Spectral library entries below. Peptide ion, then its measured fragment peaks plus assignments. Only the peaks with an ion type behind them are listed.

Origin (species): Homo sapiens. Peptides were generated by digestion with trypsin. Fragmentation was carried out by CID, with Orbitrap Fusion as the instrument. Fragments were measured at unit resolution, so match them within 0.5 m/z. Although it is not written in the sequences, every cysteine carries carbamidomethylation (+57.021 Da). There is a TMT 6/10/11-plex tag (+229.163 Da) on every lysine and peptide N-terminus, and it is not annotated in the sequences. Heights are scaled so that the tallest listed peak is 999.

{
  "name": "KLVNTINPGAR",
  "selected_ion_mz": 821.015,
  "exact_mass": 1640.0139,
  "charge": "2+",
  "ms2": [[383.2, 253, "y4-NH3"], [400.4, 440, "y4"], [514.2, 141, "y5"], [587.5, 495, "b1"], [621.7, 386, "b7^2"], [670.2, 122, "b8^2"], [700.7, 290, "b2"], [799.7, 202, "b3"], [812.4, 999, "precursor-H2O^2"], [842.5, 174, "y8"], [941.6, 236, "y9"], [1014.8, 180, "b5"], [1054.6, 830, "y10"], [1055.6, 98, "y10 M+1"], [1109.7, 97, "b6-H2O"], [1127.7, 314, "b6"], [1241.8, 997, "b7"], [1242.8, 97, "b7 M+1"], [1467.0, 286, "b10"]]
}
Conf.: high

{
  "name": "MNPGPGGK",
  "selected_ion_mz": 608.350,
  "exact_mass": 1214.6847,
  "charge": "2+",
  "ms2": [[322.7, 23, "y5^2"], [333.2, 139, "a1"], [361.2, 348, "b1"], [362.2, 50, "b1 M+1"], [371.2, 61, "y6^2"], [376.4, 72, "y1"], [433.2, 45, "y2"], [447.3, 163, "a2"], [475.2, 836, "b2"], [476.2, 195, "b2 M+1"], [490.4, 36, "y3"], [572.5, 68, "b3"], [573.5, 20, "b3 M+1"], [587.4, 265, "y4"], [588.4, 72, "y4 M+1"], [599.6, 323, "precursor-H2O^2"], [629.4, 168, "b4"], [630.3, 29, "b4 M+1"], [644.4, 229, "y5"], [645.5, 60, "y5 M+1"], [741.5, 999, "y6"], [742.5, 326, "y6 M+1"], [783.6, 21, "b6"], [838.4, 43, "y7-NH3"], [840.5, 39, "b7"], [841.3, 19, "b7 M+1"], [855.5, 268, "y7"], [856.5, 104, "y7 M+1"]]
}
Conf.: high